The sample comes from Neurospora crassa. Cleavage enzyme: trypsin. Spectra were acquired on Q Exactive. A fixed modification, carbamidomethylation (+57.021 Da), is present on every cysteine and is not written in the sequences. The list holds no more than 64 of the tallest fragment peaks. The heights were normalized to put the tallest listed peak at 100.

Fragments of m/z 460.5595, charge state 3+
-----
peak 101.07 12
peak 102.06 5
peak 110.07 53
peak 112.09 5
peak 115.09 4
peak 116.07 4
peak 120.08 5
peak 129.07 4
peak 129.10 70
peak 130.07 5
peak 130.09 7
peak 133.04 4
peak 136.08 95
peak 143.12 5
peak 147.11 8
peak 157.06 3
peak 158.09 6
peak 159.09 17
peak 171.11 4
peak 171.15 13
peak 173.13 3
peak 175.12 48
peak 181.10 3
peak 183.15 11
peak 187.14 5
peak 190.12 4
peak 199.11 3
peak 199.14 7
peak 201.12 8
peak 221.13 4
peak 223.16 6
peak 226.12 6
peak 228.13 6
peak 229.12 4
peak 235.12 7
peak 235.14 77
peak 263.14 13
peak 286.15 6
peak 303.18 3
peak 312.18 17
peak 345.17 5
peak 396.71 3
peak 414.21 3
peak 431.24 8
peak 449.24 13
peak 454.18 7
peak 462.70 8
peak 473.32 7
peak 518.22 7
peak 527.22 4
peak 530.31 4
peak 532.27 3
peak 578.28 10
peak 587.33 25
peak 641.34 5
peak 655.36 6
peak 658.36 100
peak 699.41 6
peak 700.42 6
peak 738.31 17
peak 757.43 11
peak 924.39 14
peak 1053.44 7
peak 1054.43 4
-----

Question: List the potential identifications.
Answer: {"KVVEWCEHHR": "99%"}

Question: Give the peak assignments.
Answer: y1 175.12, y2 312.18, y3 449.24, y4 578.28, y5 738.31, y6 924.39, y6(2+) 462.70, y7 1053.44, y7(2+) 527.22, y1-17 158.09, y6-17(2+) 454.18, y7-18(2+) 518.22, imm. E 102.06, imm. H 110.07, imm. R-17 112.09, imm. C(cam) 133.04, imm. W 159.09

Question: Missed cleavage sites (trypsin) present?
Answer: The missed-cleavage count is 1, with no cut after K1.

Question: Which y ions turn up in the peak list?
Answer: y1, y2, y3, y4, y5, y6 and y7.